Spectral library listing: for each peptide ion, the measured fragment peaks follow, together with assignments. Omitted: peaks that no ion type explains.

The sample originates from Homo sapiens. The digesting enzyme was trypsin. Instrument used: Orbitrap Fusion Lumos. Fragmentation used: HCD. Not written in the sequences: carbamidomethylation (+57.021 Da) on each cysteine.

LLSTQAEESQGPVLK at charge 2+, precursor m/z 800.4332
{1373.680, 36%} = y13
{1286.644, 25%} = y12
{1168.604, 19%} = y11-NH3
{1057.552, 100%} = y10
{986.515, 64%} = y9
{857.462, 30%} = y8
{728.430, 34%} = y7
{624.364, 17%} = y6-NH3
{513.342, 44%} = y5
{456.320, 36%} = y4
{296.197, 11%} = b3-H2O
{260.198, 27%} = y2
{230.113, 16%} = internal-TQ
{227.175, 40%} = b2
{201.123, 17%} = internal-LS
{199.180, 90%} = a2
{147.115, 12%} = y1
Probability: 99%

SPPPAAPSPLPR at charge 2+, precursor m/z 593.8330
{1002.573, 100%} = y10
{905.520, 67%} = y9
{808.465, 10%} = y8
{737.432, 12%} = y7
{666.395, 32%} = y6
{501.789, 41%} = y10^2
{453.263, 10%} = y9^2
{337.188, 9%} = internal-PPAA
{282.143, 11%} = b3
{240.133, 9%} = internal-PAA
{195.112, 7%} = internal-PP
{185.091, 31%} = b2
{175.119, 7%} = y1
{169.097, 7%} = internal-PA
{157.097, 63%} = a2
Probability: 99%

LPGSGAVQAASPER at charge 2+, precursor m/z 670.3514
{1226.605, 21%} = y13
{1129.558, 100%} = y12
{1072.536, 36%} = y11
{985.502, 35%} = y10
{928.485, 18%} = y9
{857.448, 34%} = y8
{758.380, 68%} = y7
{630.323, 55%} = y6
{613.811, 67%} = y13^2
{559.283, 22%} = y5
{488.251, 14%} = y4
{401.214, 15%} = y3
{370.173, 31%} = internal-PGSGA
{299.135, 13%} = internal-PGSG
{242.113, 15%} = internal-PGS
{211.144, 17%} = b2
{183.149, 30%} = a2
{175.119, 31%} = y1
{155.082, 17%} = internal-PG
Probability: 99%